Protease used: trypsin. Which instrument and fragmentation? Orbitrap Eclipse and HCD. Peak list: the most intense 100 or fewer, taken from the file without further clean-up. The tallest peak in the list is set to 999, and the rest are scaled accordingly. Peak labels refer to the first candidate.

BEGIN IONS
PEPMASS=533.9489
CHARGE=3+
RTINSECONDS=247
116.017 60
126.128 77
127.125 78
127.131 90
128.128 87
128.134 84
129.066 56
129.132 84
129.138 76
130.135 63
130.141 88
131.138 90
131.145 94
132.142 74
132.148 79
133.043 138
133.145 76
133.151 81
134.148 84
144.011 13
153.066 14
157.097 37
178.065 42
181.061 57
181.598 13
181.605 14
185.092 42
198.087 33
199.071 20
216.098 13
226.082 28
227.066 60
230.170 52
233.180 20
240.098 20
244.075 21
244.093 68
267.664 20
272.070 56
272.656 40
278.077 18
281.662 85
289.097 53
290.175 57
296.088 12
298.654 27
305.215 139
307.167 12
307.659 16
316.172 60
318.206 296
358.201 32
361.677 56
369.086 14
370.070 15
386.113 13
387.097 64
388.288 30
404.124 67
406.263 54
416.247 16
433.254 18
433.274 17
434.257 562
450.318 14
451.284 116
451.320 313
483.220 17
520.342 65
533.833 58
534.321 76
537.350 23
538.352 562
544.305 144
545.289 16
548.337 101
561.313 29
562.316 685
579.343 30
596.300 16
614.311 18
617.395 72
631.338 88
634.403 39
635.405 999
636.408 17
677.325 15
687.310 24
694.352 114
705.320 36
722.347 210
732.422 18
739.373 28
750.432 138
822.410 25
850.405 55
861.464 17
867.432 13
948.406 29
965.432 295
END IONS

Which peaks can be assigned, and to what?
451.320 (y1 +K[TMTpro]), 538.352 (y2 +S), 635.405 (y3 +P), 318.206 (y3(2+)), 750.432 (y4 +D), 434.257 (b1 +[TMTpro]-E), 562.316 (b2 +Q), 722.347 (b3 +C[Carbamidomethyl]), 850.405 (b4 +Q), 965.432 (b5 +D), 520.342 (y2-18), 617.395 (y3-18), 732.422 (y4-18), 861.464 (y5-17), 544.305 (b2-18), 545.289 (b2-17), 705.320 (b3-17), 948.406 (b5-17), 406.263 (a1), 694.352 (a3), 822.410 (a4), 157.097 (int. PS-28), 185.092 (int. PS), 216.098 (int. QD-28), 244.093 (int. QD), 289.097 (int. QC[Carbamidomethyl]), 404.124 (int. C[Carbamidomethyl]QD), 133.043 (imm C(cam)), 305.215 (whole tag), 126.128 (tag reporter), 127.125 (tag reporter), 127.131 (tag reporter), 128.128 (tag reporter), 128.134 (tag reporter), 129.132 (tag reporter), 129.138 (tag reporter), 130.135 (tag reporter), 130.141 (tag reporter), 131.138 (tag reporter), 131.145 (tag reporter), 132.142 (tag reporter), 132.148 (tag reporter), 133.145 (tag reporter), 133.151 (tag reporter), 134.148 (tag reporter), 636.408 (y3 iso1)

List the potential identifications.
[TMTpro]-EQC[Carbamidomethyl]QDPSK[TMTpro] - 99%

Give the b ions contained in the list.
b1, b2, b3, b4 and b5.